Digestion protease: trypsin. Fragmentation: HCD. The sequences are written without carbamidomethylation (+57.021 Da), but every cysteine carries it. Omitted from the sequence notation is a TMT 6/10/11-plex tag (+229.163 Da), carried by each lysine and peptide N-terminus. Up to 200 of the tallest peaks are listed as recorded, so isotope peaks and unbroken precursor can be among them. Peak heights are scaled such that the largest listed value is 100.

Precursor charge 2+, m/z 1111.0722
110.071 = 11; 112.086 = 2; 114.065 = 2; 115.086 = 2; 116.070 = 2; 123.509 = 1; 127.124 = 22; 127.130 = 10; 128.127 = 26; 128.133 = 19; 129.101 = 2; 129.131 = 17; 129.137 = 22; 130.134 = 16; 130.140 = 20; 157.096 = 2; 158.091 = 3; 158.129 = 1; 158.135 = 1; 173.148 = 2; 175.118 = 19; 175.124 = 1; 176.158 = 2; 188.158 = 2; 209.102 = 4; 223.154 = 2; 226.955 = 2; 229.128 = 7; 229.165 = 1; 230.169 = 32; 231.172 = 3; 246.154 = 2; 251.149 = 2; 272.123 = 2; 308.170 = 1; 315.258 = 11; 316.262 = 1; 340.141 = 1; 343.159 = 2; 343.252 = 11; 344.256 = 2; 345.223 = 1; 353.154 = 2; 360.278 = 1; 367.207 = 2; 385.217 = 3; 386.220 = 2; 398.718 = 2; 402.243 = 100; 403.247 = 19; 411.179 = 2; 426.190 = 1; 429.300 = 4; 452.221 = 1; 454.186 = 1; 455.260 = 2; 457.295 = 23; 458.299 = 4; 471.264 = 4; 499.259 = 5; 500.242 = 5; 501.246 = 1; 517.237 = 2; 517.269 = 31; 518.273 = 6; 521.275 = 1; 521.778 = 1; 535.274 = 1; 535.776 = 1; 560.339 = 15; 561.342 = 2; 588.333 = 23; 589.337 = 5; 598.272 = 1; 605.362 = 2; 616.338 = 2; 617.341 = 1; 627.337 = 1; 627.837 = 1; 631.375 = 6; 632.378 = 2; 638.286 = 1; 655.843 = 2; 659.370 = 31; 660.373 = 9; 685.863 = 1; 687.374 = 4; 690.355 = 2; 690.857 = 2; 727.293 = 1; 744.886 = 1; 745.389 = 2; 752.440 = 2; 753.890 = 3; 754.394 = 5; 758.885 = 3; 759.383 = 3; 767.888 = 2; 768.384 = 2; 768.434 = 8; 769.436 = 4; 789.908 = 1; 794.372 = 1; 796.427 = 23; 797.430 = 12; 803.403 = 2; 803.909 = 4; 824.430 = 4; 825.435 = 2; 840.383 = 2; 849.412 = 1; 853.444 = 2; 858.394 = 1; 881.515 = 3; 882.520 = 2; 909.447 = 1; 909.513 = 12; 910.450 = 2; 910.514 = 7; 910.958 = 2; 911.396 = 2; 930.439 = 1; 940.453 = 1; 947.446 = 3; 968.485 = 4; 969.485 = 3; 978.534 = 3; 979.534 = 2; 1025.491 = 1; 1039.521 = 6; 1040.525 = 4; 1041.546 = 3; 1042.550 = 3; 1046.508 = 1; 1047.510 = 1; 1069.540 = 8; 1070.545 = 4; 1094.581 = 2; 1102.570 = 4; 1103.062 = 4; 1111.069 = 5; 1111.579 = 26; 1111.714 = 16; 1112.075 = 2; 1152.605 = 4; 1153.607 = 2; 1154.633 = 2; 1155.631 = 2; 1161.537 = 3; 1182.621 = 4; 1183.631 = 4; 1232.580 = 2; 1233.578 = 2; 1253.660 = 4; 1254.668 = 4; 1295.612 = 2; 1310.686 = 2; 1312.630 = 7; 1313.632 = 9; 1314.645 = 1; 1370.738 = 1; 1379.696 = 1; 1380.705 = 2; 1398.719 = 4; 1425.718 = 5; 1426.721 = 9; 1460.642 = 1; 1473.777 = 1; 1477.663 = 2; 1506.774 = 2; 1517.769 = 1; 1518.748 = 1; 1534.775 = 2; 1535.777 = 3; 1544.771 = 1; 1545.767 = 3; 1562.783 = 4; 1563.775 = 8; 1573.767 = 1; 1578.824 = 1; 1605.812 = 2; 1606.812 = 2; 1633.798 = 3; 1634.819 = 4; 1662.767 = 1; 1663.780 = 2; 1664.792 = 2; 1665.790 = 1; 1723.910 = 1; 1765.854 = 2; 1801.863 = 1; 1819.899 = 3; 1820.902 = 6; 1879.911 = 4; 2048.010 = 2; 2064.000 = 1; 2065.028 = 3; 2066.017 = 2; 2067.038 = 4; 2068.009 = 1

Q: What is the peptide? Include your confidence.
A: INMAHLCIAGSHAVN(+0.98)GVAR
Est. probability: 0.99

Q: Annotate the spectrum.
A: 110.071 -> immonium H | 112.086 -> immonium R-NH3 | 127.124 -> reporter ion | 127.130 -> reporter ion | 128.127 -> reporter ion | 128.133 -> reporter ion | 129.101 -> internal GV-CO | 129.131 -> reporter ion | 129.137 -> reporter ion | 130.134 -> reporter ion | 130.140 -> reporter ion | 157.096 -> internal GV | 158.091 -> y1-NH3+ | 175.118 -> y1+ | 209.102 -> internal AH | 223.154 -> internal HL-CO | 229.128 -> y2-NH3+ | 230.169 -> cleaved tag | 231.172 -> cleaved tag M+1 | 246.154 -> y2+ | 251.149 -> internal HL | 272.123 -> internal VN(+0.98)G | 308.170 -> internal HAV | 315.258 -> a1+ | 316.262 -> a1+ M+1 | 340.141 -> internal MAH | 343.159 -> internal AVN(+0.98)G | 343.252 -> b1+ | 344.256 -> b1+ M+1 | 345.223 -> y3+ | 353.154 -> internal AGSH | 385.217 -> y4-NH3+ | 402.243 -> y4+ | 403.247 -> y4+ M+1 | 411.179 -> internal HLC | 429.300 -> a2+ | 454.186 -> internal NMAH | 457.295 -> b2+ | 458.299 -> b2+ M+1 | 500.242 -> y5-NH3+ | 501.246 -> y5-NH3+ M+1 | 517.269 -> y5+ | 518.273 -> y5+ M+1 | 560.339 -> a3+ | 561.342 -> a3+ M+1 | 588.333 -> b3+ | 589.337 -> b3+ M+1 | 616.338 -> y6+ | 617.341 -> y6+ M+1 | 627.337 -> b9++ | 627.837 -> b9++ M+1 | 631.375 -> a4+ | 632.378 -> a4+ M+1 | 655.843 -> b10++ | 659.370 -> b4+ | 660.373 -> b4+ M+1 | 687.374 -> y7+ | 690.355 -> b11-H2O++ | 690.857 -> b11-H2O++ M+1 | 758.885 -> b12-H2O++ | 759.383 -> b12-H2O++ M+1 | 767.888 -> b12++ | 768.384 -> b12++ M+1 | 768.434 -> a5+ | 769.436 -> a5+ M+1 | 796.427 -> b5+ | 797.430 -> b5+ M+1 | 803.403 -> b13++ | 824.430 -> y8+ | 825.435 -> y8+ M+1 | 881.515 -> a6+ | 882.520 -> a6+ M+1 | 909.513 -> b6+ | 910.450 -> b15++ | 910.514 -> b6+ M+1 | 910.958 -> b15++ M+1 | 968.485 -> y10+ | 969.485 -> y10+ M+1 | 1039.521 -> y11+ | 1040.525 -> y11+ M+1 | 1041.546 -> a7+ | 1042.550 -> a7+ M+1 | 1069.540 -> b7+ | 1070.545 -> b7+ M+1 | 1111.069 -> precursor++ | 1152.605 -> y12+ | 1153.607 -> y12+ M+1 | 1154.633 -> a8+ | 1182.621 -> b8+ | 1183.631 -> b8+ M+1 | 1253.660 -> b9+ | 1254.668 -> b9+ M+1 | 1295.612 -> y13-NH3+ | 1310.686 -> b10+ | 1312.630 -> y13+ | 1313.632 -> y13+ M+1 | 1314.645 -> y13+ M+2 | 1379.696 -> b11-H2O+ | 1380.705 -> b11-H2O+ M+1 | 1425.718 -> y14+ | 1426.721 -> y14+ M+1 | 1506.774 -> a12+ | 1534.775 -> b12+ | 1535.777 -> b12+ M+1 | 1544.771 -> y15-H2O+ | 1562.783 -> y15+ | 1605.812 -> b13+ | 1606.812 -> b13+ M+1 | 1633.798 -> y16+ | 1819.899 -> b15+ | 1820.902 -> b15+ M+1

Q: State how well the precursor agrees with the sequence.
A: Theoretical m/z = 1111.0802, thus error = -7.2 ppm.

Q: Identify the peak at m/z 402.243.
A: You are looking at y4+ at m/z 402.243, which corresponds to the last 4 residues (GVAR), charge 1+.

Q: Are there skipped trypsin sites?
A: None.

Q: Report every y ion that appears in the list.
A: y1, y2, y3, y4, y5, y6, y7, y8, y10, y11, y12, y13, y14, y15 and y16.